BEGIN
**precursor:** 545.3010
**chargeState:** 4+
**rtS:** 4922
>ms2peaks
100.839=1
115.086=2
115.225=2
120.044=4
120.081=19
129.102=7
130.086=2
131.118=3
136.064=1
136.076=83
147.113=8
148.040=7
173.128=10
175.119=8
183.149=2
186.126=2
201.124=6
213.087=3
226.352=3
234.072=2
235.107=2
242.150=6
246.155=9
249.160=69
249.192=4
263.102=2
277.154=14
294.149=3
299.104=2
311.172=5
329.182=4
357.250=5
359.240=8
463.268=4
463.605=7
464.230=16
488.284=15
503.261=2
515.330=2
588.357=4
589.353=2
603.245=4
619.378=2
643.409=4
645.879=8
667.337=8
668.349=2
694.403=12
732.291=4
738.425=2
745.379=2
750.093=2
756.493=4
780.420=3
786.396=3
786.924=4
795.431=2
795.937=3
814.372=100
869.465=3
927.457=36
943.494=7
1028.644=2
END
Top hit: LQSLFDSPDFSK[Carbamidomethyl]ITGKPIK - moderate
Neutral mass: 2177.175 Da
Fragment matches: 120.081: imm. F, 129.102: y1-H2O, 130.086: y1-NH3, 147.113: y1, 242.150: b2, 311.172: b3-H2O, 329.182: b3, 357.250: y3, 463.268: y12(3+), 588.357: y10(2+), 643.409: y6, 645.879: y11(2+), 694.403: y12(2+), 756.493: y7, 786.924: y14-NH3(2+), 795.431: y14(2+), 795.937: y14(2+) M+1, 1028.644: y9

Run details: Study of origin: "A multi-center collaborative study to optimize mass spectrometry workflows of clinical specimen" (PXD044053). The analysed material came from Homo sapiens. Protease: trypsin. The method of fragmentation was HCD.